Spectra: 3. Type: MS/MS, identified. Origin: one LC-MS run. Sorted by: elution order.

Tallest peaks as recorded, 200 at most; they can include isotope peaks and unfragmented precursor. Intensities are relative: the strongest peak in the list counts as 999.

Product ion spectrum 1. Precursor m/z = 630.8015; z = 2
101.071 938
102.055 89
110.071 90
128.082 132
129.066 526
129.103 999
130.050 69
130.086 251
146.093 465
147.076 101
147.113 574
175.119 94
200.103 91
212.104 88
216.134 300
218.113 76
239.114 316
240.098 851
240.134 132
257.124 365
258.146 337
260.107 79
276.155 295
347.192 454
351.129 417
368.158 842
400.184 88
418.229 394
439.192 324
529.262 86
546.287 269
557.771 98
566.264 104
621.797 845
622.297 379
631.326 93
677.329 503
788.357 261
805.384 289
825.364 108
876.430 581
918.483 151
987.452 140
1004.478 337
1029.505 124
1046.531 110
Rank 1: QQQAQMQAAEK (confidence 0.99)
Formula: C50H85N17O19S
Monoisotopic mass: 1259.5928 Da
Precursor error: -3.5 ppm
Marked peaks: y1-H2O at 129.10; a1 at 101.07; b2-NH3 at 240.10; precursor-H2O++ at 621.80; b3-NH3 at 368.16; y8 at 876.43; y1 at 147.11; y6 at 677.33; y3 at 347.19; y4 at 418.23; precursor-H2O++ isotope at 622.30; b2 at 257.12; y2-H2O at 258.15; y9 at 1004.48; b4-NH3 at 439.19; b2-H2O at 239.11; y2 at 276.16; y7 at 805.38; y5 at 546.29; y7-NH3 at 788.36; y1-NH3 at 130.09; y9-NH3 at 987.45; b7-H2O at 825.36; b5-H2O at 566.26; y10-H2O++ at 557.77; int(QA) at 200.10; immonium E at 102.06; int(QAAE) at 400.18; y5-NH3 at 529.26; int(QM) at 260.11

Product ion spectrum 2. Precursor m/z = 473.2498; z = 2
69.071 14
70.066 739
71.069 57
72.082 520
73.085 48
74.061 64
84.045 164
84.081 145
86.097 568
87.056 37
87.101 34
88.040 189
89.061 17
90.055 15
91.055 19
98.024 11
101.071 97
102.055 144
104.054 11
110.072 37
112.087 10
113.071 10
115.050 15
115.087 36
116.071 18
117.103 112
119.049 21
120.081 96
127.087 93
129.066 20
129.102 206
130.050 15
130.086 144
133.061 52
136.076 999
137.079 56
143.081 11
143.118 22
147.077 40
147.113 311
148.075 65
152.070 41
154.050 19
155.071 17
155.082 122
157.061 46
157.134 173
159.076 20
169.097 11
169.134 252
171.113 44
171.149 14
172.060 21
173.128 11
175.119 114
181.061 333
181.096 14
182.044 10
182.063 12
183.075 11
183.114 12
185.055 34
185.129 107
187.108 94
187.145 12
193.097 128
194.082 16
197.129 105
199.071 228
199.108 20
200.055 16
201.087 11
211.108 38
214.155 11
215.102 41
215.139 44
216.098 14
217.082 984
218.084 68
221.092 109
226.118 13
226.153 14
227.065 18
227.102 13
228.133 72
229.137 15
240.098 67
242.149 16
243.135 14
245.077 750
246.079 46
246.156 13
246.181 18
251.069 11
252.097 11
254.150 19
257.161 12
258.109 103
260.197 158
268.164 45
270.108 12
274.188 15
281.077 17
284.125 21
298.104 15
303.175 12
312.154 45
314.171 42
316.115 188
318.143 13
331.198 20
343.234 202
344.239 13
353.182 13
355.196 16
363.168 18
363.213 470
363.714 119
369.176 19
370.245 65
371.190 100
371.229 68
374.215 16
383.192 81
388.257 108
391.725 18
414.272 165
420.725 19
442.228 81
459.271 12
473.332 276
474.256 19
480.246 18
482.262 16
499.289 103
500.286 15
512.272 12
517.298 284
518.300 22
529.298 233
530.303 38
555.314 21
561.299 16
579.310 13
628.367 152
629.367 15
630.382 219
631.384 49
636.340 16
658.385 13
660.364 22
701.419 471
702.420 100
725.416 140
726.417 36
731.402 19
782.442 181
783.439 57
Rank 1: DEAIEQLK (confidence 0.99)
Formula: C40H68N10O16
Monoisotopic mass: 944.4815 Da
Precursor error: +3.8 ppm
Marked peaks: a2 at 217.08; b2 at 245.08; immonium L/I at 86.10; y6 at 701.42; y1 at 147.11; y4 at 517.30; y5 at 630.38; y1-H2O at 129.10; a1 at 88.04; b3 at 316.12; immonium E-H2O at 84.05; y2 at 260.20; immonium K-NH3 at 84.08; y1-NH3 at 130.09; immonium E at 102.06; y3 at 388.26; y4-H2O at 499.29; y6 isotope at 702.42; int(IEQ) at 371.19; immonium Q at 101.07; int(AIEQ) at 442.23; y3-NH3 at 371.23; a2 isotope at 218.08; y3-H2O at 370.25; y5 isotope at 631.38; b2 isotope at 246.08; int(EAI) at 314.17; immonium L/I isotope at 87.10; y4 isotope at 518.30; b2-H2O at 227.07; b3-H2O at 298.10; int(IEQ-H2O) at 353.18

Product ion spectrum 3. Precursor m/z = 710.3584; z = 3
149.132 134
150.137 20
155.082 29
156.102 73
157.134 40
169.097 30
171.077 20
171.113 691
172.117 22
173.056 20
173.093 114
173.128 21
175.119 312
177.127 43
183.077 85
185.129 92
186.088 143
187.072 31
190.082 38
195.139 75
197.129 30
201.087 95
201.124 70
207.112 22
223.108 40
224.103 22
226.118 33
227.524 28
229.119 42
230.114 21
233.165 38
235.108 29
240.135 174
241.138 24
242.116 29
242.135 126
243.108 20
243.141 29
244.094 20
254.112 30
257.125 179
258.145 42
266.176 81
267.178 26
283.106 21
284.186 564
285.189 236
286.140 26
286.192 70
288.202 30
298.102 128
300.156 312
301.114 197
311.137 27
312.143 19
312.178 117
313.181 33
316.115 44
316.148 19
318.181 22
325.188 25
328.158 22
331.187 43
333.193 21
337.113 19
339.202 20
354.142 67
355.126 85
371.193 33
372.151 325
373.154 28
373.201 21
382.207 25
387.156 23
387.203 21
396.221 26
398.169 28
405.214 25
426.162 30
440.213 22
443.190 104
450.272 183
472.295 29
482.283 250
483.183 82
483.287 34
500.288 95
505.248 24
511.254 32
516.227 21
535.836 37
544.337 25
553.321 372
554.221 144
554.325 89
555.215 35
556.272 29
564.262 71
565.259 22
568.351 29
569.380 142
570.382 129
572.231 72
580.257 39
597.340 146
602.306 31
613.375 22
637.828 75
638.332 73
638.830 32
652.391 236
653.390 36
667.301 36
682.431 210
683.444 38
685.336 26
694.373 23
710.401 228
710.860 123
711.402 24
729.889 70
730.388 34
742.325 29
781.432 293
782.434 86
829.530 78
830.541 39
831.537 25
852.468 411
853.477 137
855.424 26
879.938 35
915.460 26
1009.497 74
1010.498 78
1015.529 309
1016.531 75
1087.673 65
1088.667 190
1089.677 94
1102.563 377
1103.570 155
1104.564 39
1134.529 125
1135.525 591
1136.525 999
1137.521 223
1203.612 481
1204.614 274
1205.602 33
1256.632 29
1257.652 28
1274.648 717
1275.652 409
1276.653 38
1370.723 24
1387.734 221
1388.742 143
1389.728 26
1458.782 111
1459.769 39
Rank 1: AVEADGQAIATSYAEVAGLHR (confidence 0.99)
Formula: C91H145N27O32
Monoisotopic mass: 2128.0549 Da
Precursor error: -0.7 ppm
Marked peaks: y12 at 1274.65; b2 at 171.11; y11 at 1203.61; y8 at 852.47; y12 isotope at 1275.65; y10 at 1102.56; y5 at 553.32; int(ADGQ) at 372.15; y1 at 175.12; b3 at 300.16; y9 at 1015.53; y7 at 781.43; y11 isotope at 1204.61; y4 at 482.28; y6 at 652.39; y13 at 1387.73; int(DGQ) at 301.11; int(GQA) at 257.13; y10 isotope at 1103.57; y13 isotope at 1388.74; int(GQ) at 186.09; y8 isotope at 853.48; int(EAD-H2O) at 298.10; y2 at 312.18; int(AT) at 173.09; y14 at 1458.78; int(EA) at 201.09; int(AI) at 185.13; y5 isotope at 554.33; y7 isotope at 782.43; int(EA-H2O) at 183.08; b11-H2O isotope at 1010.50; y12++ at 637.83; y9 isotope at 1016.53; b11-H2O at 1009.50; y12++ isotope at 638.33; y14++ at 729.89; int(VE-CO) at 201.12; int(EAD) at 316.12; int(VE) at 229.12; int(AI-CO) at 157.13; y10 2nd isotope at 1104.56; y12 2nd isotope at 1276.65; y6 isotope at 653.39; y17++ at 879.94; y4 isotope at 483.29; y14++ isotope at 730.39; b4 at 371.19; y2 isotope at 313.18; y12++ 2nd isotope at 638.83; y11++ at 602.31; int(AD) at 187.07; y12-H2O at 1256.63; int(YA) at 235.11; int(AT-H2O) at 155.08; int(ADGQ) isotope at 373.15; y18++ at 915.46; b9 at 855.42; y13++ at 694.37; int(YA-CO) at 207.11; b2 isotope at 172.12; int(DG) at 173.06; int(ADG) at 244.09

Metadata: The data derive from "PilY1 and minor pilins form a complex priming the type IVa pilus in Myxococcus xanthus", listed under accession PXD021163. Taxon: Myxococcus xanthus DK 1622. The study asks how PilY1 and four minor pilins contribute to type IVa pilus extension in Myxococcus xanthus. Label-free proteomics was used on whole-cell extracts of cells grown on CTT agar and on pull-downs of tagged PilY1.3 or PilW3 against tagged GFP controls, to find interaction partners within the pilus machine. Digestion was done with trypsin. Data acquired on Q Exactive.